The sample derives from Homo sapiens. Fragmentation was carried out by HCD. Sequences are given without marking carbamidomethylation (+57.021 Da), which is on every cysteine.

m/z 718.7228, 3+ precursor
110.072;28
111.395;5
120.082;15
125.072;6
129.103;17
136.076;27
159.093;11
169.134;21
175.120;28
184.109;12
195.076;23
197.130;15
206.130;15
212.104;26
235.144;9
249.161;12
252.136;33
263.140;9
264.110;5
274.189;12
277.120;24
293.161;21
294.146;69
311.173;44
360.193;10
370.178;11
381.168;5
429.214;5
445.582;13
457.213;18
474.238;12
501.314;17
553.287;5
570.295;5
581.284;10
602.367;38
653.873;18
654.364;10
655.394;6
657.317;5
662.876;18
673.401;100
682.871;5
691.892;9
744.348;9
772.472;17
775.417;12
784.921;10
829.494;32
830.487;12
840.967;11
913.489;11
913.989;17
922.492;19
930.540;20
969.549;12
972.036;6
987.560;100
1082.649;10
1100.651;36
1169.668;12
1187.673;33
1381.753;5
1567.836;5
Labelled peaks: 175.120 = y1; 274.189 = y2; 501.314 = y4; 602.367 = y5; 673.401 = y6; 772.472 = y7; 829.494 = y8; 930.540 = y9; 987.560 = y10; 1100.651 = y11; 1187.673 = y12; 662.876 = y13^2+; 1381.753 = y14; 1567.836 = y15; 840.967 = y16^2+; 922.492 = y17^2+; 972.036 = y18^2+; 212.104 = b2; 311.173 = b3; 474.238 = b4; 655.394 = y6-H2O; 969.549 = y10-H2O; 1082.649 = y11-H2O; 1169.668 = y12-H2O; 653.873 = y13-H2O^2+; 654.364 = y13-NH3^2+; 682.871 = y14-NH3^2+; 775.417 = y15-H2O^2+; 913.489 = y17-H2O^2+; 913.989 = y17-NH3^2+; 195.076 = b2-NH3; 293.161 = b3-H2O; 294.146 = b3-NH3; 457.213 = b4-NH3; 570.295 = b5-NH3; 184.109 = a2; 169.134 = internal PV-CO; 197.130 = internal PV; 235.144 = internal VY-CO; 263.140 = internal VY; 360.193 = internal PVY; 381.168 = internal WGH; 110.072 = immonium H; 136.076 = immonium Y; 159.093 = immonium W
Call: NPVYIWGHSLGTGVATNLVR (almost certain, 99%)
Modifications: none
Bond coverage: 17 of 19
Organism: Homo sapiens
Precursor neutral mass: 2153.147 Da
Order taken from the database: N1-P2, N17-L18